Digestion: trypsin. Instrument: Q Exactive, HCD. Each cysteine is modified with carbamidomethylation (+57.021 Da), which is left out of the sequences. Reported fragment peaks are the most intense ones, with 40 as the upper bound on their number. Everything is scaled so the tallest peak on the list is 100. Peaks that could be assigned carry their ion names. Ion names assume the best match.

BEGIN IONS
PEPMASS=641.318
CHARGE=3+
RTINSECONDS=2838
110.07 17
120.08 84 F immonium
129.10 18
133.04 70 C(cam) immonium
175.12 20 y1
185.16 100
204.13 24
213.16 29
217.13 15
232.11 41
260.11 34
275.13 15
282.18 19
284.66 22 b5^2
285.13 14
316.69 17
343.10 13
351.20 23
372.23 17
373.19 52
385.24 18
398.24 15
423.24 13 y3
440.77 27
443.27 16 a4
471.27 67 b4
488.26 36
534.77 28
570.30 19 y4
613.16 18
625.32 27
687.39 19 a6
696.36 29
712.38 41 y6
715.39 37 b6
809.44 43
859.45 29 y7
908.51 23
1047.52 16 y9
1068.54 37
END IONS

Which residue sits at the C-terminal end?
Arginine, R.

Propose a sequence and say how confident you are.
* NRTVPFCSTFAAFFTR: confident, 99%

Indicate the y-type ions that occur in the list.
y1, y3, y4, y6, y7 and y9.

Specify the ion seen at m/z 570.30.
Identity of m/z 570.30: y4 - the last 4 residues (FFTR), charge 1+.